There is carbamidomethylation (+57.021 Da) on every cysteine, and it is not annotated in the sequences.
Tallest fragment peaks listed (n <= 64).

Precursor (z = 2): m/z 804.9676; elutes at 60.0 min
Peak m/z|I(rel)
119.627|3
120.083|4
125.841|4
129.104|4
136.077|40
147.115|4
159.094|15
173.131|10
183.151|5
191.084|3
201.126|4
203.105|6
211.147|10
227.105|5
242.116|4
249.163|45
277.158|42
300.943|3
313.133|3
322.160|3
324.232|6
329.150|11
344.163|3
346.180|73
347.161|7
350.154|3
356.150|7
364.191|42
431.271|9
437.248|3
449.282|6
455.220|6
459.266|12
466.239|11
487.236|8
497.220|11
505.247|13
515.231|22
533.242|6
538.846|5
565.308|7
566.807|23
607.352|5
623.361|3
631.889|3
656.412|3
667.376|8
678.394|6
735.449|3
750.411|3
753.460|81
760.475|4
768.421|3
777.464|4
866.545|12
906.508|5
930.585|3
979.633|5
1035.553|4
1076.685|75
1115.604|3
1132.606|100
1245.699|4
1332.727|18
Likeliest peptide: TTGSWPIIPPIEGIK
Confidence in the match: 0.99
Modified residues: none | Precursor error: +17.6 ppm | Intensity explained: 34% | Source protein: FAD-dependent oxidoreductase (RAK27_07505, A0AAW9JV79) | Residues: 110-124 | Protein's organism: Carnobacterium maltaromaticum | Neutral mass: 1607.921 Da | Peptide ends: one end was not made by the enzyme | Residues whose order the peaks leave open: G3-S4, P10-I14
Fragment ions: 129.104 -> y1-H2O+; 147.115 -> y1+; 159.094 -> W immonium; 203.105 -> b2+; 242.116 -> b3-H2O+; 324.232 -> internal-PII; 329.150 -> b4-H2O+; 347.161 -> b4+; 437.248 -> internal-PPIE; 505.247 -> a5+; 515.231 -> b5-H2O+; 533.242 -> b5+; 538.846 -> y10++; 607.352 -> internal-PPIEGI; 631.889 -> y11++; 656.412 -> y6+; 735.449 -> y7-H2O+; 753.460 -> y7+; 866.545 -> y8+; 979.633 -> y9+; 1076.685 -> y10+

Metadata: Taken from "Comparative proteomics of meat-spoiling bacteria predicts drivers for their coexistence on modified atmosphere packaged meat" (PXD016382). Conditions of this sample: material: bacterial cells; medium: meat simulation medium; time: exponential growth phase. The proteins underwent trypsin digestion. MS/MS on Q Exactive HF-X, fragmentation by HCD.